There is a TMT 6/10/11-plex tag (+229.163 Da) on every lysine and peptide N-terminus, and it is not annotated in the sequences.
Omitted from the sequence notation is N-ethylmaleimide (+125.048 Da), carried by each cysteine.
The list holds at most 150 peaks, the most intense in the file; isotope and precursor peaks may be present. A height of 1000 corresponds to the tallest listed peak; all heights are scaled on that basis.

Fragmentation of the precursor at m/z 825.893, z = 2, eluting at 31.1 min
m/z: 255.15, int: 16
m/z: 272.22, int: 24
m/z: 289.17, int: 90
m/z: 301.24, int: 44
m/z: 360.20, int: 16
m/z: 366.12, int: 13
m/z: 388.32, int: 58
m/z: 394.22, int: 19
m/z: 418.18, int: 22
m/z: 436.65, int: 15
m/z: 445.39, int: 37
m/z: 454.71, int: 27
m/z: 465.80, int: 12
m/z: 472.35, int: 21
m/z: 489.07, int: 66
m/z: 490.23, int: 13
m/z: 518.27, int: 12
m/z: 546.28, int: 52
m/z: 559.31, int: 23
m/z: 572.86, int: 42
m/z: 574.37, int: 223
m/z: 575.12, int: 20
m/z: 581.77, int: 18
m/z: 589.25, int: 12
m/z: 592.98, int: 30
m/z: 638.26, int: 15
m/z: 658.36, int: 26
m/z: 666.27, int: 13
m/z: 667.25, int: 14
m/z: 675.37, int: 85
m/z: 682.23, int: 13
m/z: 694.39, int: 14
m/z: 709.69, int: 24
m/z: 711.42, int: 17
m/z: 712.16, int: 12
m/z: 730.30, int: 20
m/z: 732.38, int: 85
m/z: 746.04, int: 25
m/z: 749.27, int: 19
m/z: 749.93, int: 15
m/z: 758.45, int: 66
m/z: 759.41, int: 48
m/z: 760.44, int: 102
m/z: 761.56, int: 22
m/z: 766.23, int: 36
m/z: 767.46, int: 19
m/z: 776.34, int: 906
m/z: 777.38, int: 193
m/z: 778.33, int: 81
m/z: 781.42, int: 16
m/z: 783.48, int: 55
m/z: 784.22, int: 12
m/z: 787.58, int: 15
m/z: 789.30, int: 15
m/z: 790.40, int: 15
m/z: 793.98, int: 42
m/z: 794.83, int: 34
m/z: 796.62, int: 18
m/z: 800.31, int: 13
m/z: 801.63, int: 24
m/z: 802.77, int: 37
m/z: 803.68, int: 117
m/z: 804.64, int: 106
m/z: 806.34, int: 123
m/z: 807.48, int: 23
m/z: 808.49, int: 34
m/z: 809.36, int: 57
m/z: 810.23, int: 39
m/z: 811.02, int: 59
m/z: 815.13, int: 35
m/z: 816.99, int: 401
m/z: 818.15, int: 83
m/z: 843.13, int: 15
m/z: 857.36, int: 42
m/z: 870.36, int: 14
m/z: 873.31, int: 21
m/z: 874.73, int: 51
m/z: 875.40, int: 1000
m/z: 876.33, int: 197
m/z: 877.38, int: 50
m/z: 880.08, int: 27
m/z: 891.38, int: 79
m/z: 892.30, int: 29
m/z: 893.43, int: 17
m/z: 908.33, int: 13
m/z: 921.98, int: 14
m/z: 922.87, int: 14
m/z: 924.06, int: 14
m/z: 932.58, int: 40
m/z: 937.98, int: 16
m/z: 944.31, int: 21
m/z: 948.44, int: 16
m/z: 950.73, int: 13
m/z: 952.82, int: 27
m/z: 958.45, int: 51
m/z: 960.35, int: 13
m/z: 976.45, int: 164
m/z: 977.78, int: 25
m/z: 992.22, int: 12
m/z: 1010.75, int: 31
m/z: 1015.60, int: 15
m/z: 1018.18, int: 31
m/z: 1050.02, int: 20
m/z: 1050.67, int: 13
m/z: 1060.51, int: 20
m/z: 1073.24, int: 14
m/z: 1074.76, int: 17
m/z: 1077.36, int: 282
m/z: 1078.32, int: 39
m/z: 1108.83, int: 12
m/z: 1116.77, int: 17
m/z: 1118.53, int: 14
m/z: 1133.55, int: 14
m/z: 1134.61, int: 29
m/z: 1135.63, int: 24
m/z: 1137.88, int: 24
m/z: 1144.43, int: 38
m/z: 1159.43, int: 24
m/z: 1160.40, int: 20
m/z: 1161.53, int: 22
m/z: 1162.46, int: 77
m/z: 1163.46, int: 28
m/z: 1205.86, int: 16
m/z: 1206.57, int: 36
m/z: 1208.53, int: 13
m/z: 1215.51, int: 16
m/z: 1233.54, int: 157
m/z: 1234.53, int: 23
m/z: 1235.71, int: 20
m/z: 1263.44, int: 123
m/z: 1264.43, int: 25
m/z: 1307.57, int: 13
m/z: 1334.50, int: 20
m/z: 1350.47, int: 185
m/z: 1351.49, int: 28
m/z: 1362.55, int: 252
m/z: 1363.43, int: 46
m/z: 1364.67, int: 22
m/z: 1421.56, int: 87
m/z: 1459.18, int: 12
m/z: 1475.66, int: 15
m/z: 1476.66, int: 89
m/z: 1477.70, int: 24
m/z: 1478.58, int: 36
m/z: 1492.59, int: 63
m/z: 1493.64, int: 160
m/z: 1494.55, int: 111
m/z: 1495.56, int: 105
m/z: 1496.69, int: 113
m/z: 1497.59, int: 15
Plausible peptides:
1. ASGEWDTWAENR (prob. 99%)
Modifications: only the fixed ones
Share of listed intensity explained: 62%
Source protein: SH3 domain-containing protein 19 (Sh3d19, Q91X43)
Location: 64-75
Measured neutral mass: 1649.771 Da
Marked peaks: 272.22 = y(2)-NH3; 289.17 = y(2); 301.24 = b(1); 388.32 = b(2); 418.18 = y(3); 445.39 = b(3); 546.28 = a(4); 574.37 = b(4); 658.36 = y(5)-NH3; 675.37 = y(5); 732.38 = a(5); 758.45 = y(6)-H2O; 760.44 = b(5); 761.56 = b(5) isotope; 776.34 = y(6); 777.38 = y(6) isotope; 816.99 = precursor-H2O++; 857.36 = b(6)-H2O; 873.31 = y(7)-H2O; 875.40 = b(6); 876.33 = b(6) isotope; 891.38 = y(7); 892.30 = y(7) isotope; 958.45 = b(7)-H2O; 976.45 = b(7); 1060.51 = y(8)-NH3; 1077.36 = y(8); 1078.32 = y(8) isotope; 1144.43 = b(8)-H2O; 1162.46 = b(8); 1163.46 = b(8) isotope; 1206.57 = y(9); 1233.54 = b(9); 1234.53 = b(9) isotope; 1263.44 = y(10); 1264.43 = y(10) isotope; 1350.47 = y(11); 1351.49 = y(11) isotope; 1362.55 = b(10); 1363.43 = b(10) isotope; 1476.66 = b(11); 1477.70 = b(11) isotope

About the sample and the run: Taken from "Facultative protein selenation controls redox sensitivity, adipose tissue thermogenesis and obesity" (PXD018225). The sample derives from Mus musculus. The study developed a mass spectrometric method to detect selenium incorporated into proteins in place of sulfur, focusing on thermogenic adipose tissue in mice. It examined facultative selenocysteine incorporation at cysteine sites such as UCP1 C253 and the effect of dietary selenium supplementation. Proteins were subjected to digestion with trypsin. Fragmentation: CID; instrument: LTQ Orbitrap Velos. Low-resolution MS/MS; allow 0.5 m/z on fragment masses.